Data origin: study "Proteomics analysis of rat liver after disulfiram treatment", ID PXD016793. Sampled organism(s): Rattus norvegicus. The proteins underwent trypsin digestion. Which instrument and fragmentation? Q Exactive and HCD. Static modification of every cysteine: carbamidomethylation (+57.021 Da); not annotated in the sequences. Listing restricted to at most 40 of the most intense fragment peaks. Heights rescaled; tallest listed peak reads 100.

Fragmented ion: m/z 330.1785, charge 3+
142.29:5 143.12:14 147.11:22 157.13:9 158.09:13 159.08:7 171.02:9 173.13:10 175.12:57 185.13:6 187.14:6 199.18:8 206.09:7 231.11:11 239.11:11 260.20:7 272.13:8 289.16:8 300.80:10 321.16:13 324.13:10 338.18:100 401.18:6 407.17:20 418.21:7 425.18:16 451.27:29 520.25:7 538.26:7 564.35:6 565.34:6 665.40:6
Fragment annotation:
* 175.12 = y1 +R
* 338.18 = y2 +Y
* 451.27 = y3 +I
* 564.35 = y4 +L
* 665.40 = y5 +T
* 324.13 = b3 +DAH
* 425.18 = b4 +T
* 538.26 = b5 +L
* 158.09 = y1-NH3
* 321.16 = y2-NH3
* 407.17 = b4-H2O
* 520.25 = b5-H2O
* 159.08 = a2
* 239.11 = HT internal
Top candidate: DAHTLIYR
Estimated confidence: 0.99
Modifications: none
Molecular formula: C44H69N13O13
Mass error: -0.1 ppm
Intensity explained: 66%
Bond coverage: 5 of 7
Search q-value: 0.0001
Observed mass: 987.514 Da
Residues whose order the peaks leave open: D1-H3